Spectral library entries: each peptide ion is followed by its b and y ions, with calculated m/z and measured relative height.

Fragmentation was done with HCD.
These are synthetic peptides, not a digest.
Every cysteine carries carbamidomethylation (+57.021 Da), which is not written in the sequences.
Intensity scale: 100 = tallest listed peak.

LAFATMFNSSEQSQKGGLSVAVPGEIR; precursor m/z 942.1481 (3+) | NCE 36
picco 175.12: 18 <y1> / picco 185.13: 25 <b2> / picco 288.20: 21 <y2>
picco 332.20: 18 <b3> / picco 474.27: 3 <y4> / picco 571.32: 100 <y5>
picco 641.88: 2 <y13(2+)> / picco 670.39: 16 <y6> / picco 741.43: 34 <y7>
picco 840.49: 13 <y8> / picco 921.49: 3 <y18(2+)> / picco 927.53: 30 <y9>
picco 1022.03: 6 <y20(2+)> / picco 1040.61: 7 <y10> / picco 1095.56: 7 <y21(2+)>
picco 1097.63: 13 <y11> / picco 1154.65: 49 <y12> / picco 1282.75: 18 <y13>
picco 1410.81: 7 <y14> / picco 1497.84: 11 <y15> / picco 1625.90: 2 <y16>

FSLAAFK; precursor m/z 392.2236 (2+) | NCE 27
picco 147.11: 18 <y1> / picco 235.11: 36 <b2> / picco 275.17: 4 <y5(2+)>
picco 294.18: 53 <y2> / picco 348.19: 2 <b3> / picco 365.22: 34 <y3>
picco 419.23: 2 <b4> / picco 436.26: 57 <y4> / picco 490.27: 4 <b5>
picco 549.34: 82 <y5> / picco 636.37: 100 <y6>

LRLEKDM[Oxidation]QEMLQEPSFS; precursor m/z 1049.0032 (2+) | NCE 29
picco 253.12: 23 <y2> / picco 270.19: 5 <b2> / picco 340.15: 7 <y3>
picco 437.20: 100 <y4> / picco 512.32: 14 <b4> / picco 566.25: 12 <y5>
picco 640.41: 7 <b5> / picco 645.81: 4 <b10(2+)> / picco 694.30: 5 <y6>
picco 702.35: 7 <b11(2+)> / picco 755.44: 18 <b6> / picco 766.38: 16 <b12(2+)>
picco 830.91: 47 <b13(2+)> / picco 879.43: 9 <b14(2+)> / picco 922.95: 12 <b15(2+)>
picco 996.48: 18 <b16(2+)> / picco 1290.62: 7 <b10> / picco 1403.70: 14 <b11>
picco 1531.76: 18 <b12> / picco 1660.80: 40 <b13>

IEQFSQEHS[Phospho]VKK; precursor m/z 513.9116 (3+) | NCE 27
picco 147.11: 30 <y1> / picco 243.13: 100 <b2> / picco 275.21: 12 <y2>
picco 371.19: 11 <b3> / picco 404.19: 7 <y6(2+)> / picco 511.74: 26 <y8(2+)>
picco 518.26: 9 <b4> / picco 541.27: 12 <y4> / picco 585.27: 50 <y9(2+)>
picco 649.30: 52 <y10(2+)> / picco 678.33: 10 <y5> / picco 713.82: 91 <y11(2+)>
picco 807.38: 10 <y6> / picco 1022.47: 14 <y8>

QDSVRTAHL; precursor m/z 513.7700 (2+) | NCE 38
picco 132.10: 26 <y1> / picco 244.09: 18 <b2> / picco 269.16: 82 <y2>
picco 379.69: 15 <b7(2+)> / picco 392.23: 18 <y7(2+)> / picco 441.25: 8 <y4>
picco 448.22: 55 <b8(2+)> / picco 586.29: 13 <b5> / picco 597.35: 21 <y5>
picco 687.34: 40 <b6> / picco 696.42: 11 <y6> / picco 758.38: 100 <b7>
picco 783.45: 89 <y7> / picco 895.44: 19 <b8> / picco 898.47: 79 <y8>

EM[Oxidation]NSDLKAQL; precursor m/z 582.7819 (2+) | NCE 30
picco 132.10: 62 <y1> / picco 260.16: 30 <y2> / picco 277.09: 69 <b2>
picco 331.20: 20 <y3> / picco 391.13: 8 <b3> / picco 453.21: 11 <b8(2+)>
picco 459.29: 89 <y4> / picco 478.16: 5 <b4> / picco 517.23: 11 <b9(2+)>
picco 518.26: 12 <y9(2+)> / picco 572.38: 70 <y5> / picco 593.19: 6 <b5>
picco 687.40: 66 <y6> / picco 706.27: 14 <b6> / picco 774.44: 53 <y7>
picco 888.48: 100 <y8> / picco 905.40: 22 <b8> / picco 1033.46: 6 <b9>

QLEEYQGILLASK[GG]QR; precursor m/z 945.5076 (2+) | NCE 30
picco 175.12: 10 <y1> / picco 242.15: 20 <b2> / picco 303.18: 7 <y2>
picco 371.19: 16 <b3> / picco 500.24: 14 <b4> / picco 545.32: 10 <y3>
picco 632.35: 39 <y4> / picco 663.30: 9 <b5> / picco 695.89: 3 <y11(2+)>
picco 703.38: 61 <y5> / picco 791.36: 4 <b6> / picco 816.47: 57 <y6>
picco 848.38: 7 <b7> / picco 929.55: 93 <y7> / picco 961.46: 5 <b8>
picco 1042.64: 17 <y8> / picco 1074.55: 5 <b9> / picco 1099.66: 100 <y9>
picco 1227.72: 41 <y10> / picco 1390.78: 24 <y11> / picco 1519.82: 11 <y12>
picco 1648.87: 13 <y13>

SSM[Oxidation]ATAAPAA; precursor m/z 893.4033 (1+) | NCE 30
picco 258.14: 100 <y3> / picco 322.11: 19 <b3> / picco 329.18: 47 <y4>
picco 393.14: 29 <b4> / picco 494.19: 34 <b5> / picco 565.23: 52 <b6>
picco 636.27: 56 <b7>

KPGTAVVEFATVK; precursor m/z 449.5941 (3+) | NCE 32
picco 147.11: 15 <y1> / picco 226.15: 5 <b2> / picco 246.18: 17 <y2>
picco 283.18: 4 <b3> / picco 347.23: 21 <y3> / picco 384.22: 3 <b4>
picco 418.27: 25 <y4> / picco 455.26: 53 <b5> / picco 554.33: 100 <b6>
picco 565.33: 46 <y5> / picco 653.40: 20 <b7> / picco 694.38: 44 <y6>
picco 782.44: 7 <b8> / picco 793.45: 15 <y7>

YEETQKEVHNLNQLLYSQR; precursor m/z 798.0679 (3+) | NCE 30
picco 175.12: 28 <y1> / picco 293.11: 15 <b2> / picco 303.18: 10 <y2>
picco 390.21: 35 <y3> / picco 553.27: 77 <y4> / picco 572.77: 55 <b9(2+)>
picco 629.79: 89 <b10(2+)> / picco 666.36: 81 <y5> / picco 686.33: 32 <b11(2+)>
picco 693.37: 64 <y11(2+)> / picco 743.35: 35 <b12(2+)> / picco 779.44: 65 <y6>
picco 807.38: 46 <b13(2+)> / picco 863.92: 27 <b14(2+)> / picco 907.50: 48 <y7>
picco 1007.47: 53 <b8> / picco 1021.54: 100 <y8> / picco 1134.63: 44 <y9>
picco 1144.53: 13 <b9> / picco 1248.67: 58 <y10> / picco 1385.73: 33 <y11>
picco 1484.80: 8 <y12>

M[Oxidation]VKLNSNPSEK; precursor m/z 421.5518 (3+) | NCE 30
picco 147.11: 14 <y1> / picco 230.62: 28 <y4(2+)> / picco 247.11: 6 <b2>
picco 276.16: 10 <y2> / picco 363.19: 22 <y3> / picco 375.21: 3 <b3>
picco 460.24: 100 <y4> / picco 488.29: 4 <b4> / picco 508.77: 5 <y9(2+)>
picco 558.31: 1 <y10(2+)> / picco 574.28: 5 <y5> / picco 602.33: 7 <b5>
picco 661.32: 5 <y6> / picco 689.37: 9 <b6> / picco 775.36: 2 <y7>
picco 888.44: 3 <y8>

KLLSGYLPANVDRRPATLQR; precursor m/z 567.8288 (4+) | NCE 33
picco 175.12: 17 <y1> / picco 242.19: 11 <b2> / picco 333.21: 27 <y8(3+)>
picco 343.20: 1 <y6(2+)> / picco 355.27: 8 <b3> / picco 421.25: 2 <y7(2+)>
picco 498.61: 18 <y13(3+)> / picco 499.30: 45 <y8(2+)> / picco 536.31: 8 <y14(3+)>
picco 590.66: 6 <y15(3+)> / picco 609.67: 24 <y16(3+)> / picco 638.68: 73 <y17(3+)>
picco 662.39: 3 <b6> / picco 663.37: 1 <y11(2+)> / picco 676.38: 100 <y18(3+)>
picco 685.40: 7 <y6> / picco 714.07: 39 <y19(3+)> / picco 714.40: 44 <b13(2+)>
picco 747.42: 13 <y13(2+)> / picco 775.47: 1 <b7> / picco 803.96: 2 <y14(2+)>
picco 914.00: 3 <y16(2+)> / picco 927.02: 1 <b17(2+)> / picco 957.52: 7 <y17(2+)>

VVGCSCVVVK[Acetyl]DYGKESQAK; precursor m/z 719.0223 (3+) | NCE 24
picco 147.11: 1 <y1> / picco 199.14: 14 <b2> / picco 256.17: 2 <b3>
picco 647.84: 3 <y11(2+)> / picco 697.37: 5 <y12(2+)> / picco 746.90: 3 <y13(2+)>
picco 747.40: 1 <y7> / picco 826.92: 6 <y14(2+)> / picco 870.44: 18 <y15(2+)>
picco 950.45: 7 <y16(2+)> / picco 978.96: 100 <y17(2+)> / picco 1025.49: 2 <y9>
picco 1028.50: 6 <y18(2+)> / picco 1195.60: 1 <y10>